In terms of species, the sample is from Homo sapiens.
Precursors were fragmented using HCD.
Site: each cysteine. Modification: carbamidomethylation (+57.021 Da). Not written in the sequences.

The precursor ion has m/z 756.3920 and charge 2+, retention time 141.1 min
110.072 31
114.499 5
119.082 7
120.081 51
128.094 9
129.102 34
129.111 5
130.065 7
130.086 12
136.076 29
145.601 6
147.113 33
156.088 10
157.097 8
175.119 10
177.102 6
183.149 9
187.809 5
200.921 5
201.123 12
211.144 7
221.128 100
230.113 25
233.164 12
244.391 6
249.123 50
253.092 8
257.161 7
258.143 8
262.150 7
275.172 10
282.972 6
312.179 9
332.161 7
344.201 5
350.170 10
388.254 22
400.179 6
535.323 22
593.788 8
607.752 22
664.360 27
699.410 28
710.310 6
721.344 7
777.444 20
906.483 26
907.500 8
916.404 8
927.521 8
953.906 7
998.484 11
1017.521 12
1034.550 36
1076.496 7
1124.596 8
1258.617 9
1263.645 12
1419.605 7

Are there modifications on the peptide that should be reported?
No, none.

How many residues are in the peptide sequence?
Its length is 12 residues.

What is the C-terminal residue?
K (lysine).

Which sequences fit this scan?
TFTQQEIEFLQK (confidence 99%)

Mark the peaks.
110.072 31 n/a
114.499 5 n/a
119.082 7 n/a
120.081 51 imm F
128.094 9 n/a
129.102 34 y1-H2O
129.111 5 n/a
130.065 7 n/a
130.086 12 y1-NH3
136.076 29 n/a
145.601 6 n/a
147.113 33 y1
156.088 10 n/a
157.097 8 n/a
175.119 10 n/a
177.102 6 n/a
183.149 9 n/a
187.809 5 n/a
200.921 5 n/a
201.123 12 n/a
211.144 7 n/a
221.128 100 a2
230.113 25 internal TQ
233.164 12 n/a
244.391 6 n/a
249.123 50 b2
253.092 8 n/a
257.161 7 y2-H2O
258.143 8 y2-NH3
262.150 7 n/a
275.172 10 y2
282.972 6 n/a
312.179 9 n/a
332.161 7 b3-H2O
344.201 5 n/a
350.170 10 b3
388.254 22 y3
400.179 6 n/a
535.323 22 y4
593.788 8 n/a
607.752 22 n/a
664.360 27 y5
699.410 28 n/a
710.310 6 n/a
721.344 7 n/a
777.444 20 y6
906.483 26 y7
907.500 8 n/a
916.404 8 n/a
927.521 8 n/a
953.906 7 n/a
998.484 11 n/a
1017.521 12 y8-NH3
1034.550 36 y8
1076.496 7 n/a
1124.596 8 n/a
1258.617 9 n/a
1263.645 12 y10
1419.605 7 n/a

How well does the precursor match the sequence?
The expected m/z is 756.3907, making the error +1.8 ppm.

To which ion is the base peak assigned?
You are looking at a2 at m/z 221.128, which corresponds to the first 2 residues (TF), charge 1+, minus CO.

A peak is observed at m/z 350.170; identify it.
Peak m/z 350.170 -> b3: the first 3 residues (TFT), charge 1+.